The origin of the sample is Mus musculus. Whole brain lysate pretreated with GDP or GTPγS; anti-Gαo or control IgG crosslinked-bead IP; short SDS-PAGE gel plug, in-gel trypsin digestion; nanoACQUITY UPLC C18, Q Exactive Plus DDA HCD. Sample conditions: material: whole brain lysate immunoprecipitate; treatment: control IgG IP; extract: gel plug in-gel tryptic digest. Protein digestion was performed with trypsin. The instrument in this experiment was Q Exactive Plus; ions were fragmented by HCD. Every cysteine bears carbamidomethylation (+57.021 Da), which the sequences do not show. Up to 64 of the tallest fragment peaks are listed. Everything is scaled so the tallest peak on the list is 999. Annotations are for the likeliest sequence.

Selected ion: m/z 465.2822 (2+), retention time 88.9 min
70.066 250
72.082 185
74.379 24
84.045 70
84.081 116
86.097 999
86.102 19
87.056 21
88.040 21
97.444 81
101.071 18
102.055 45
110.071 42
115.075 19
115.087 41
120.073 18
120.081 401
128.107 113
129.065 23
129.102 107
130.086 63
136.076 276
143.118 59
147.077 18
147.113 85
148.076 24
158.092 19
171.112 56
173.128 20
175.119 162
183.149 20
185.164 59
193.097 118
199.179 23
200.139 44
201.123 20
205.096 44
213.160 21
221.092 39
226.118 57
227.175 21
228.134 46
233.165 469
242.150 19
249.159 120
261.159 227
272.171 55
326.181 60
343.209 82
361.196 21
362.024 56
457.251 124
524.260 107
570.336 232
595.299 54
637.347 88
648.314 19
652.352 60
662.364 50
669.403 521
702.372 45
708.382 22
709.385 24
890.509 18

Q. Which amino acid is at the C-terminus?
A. Arginine, i.e. R.

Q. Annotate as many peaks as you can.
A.
175.12: y1 +R
343.21: y3 +PA
457.25: y4 +N
570.34: y5 +L
669.40: y6 +V
261.16: b2 +FI
158.09: y1-NH3
326.18: y3-NH3
233.17: a2
185.16: internal IV-CO
200.14: internal LN-CO
213.16: internal IV
228.13: internal LN
70.07: imm(P)
72.08: imm(V)
86.10: imm(L/I)
87.06: imm(N)
120.08: imm(F)

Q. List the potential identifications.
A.
1) FIVLNPAR (0.99)

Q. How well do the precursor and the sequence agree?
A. Theory gives m/z 465.2820; the error is then +0.4 ppm.

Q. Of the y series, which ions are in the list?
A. y1, y3, y4, y5 and y6.

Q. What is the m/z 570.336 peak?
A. m/z 570.336 represents y5, namely the last 5 residues (LNPAR), charge 1+.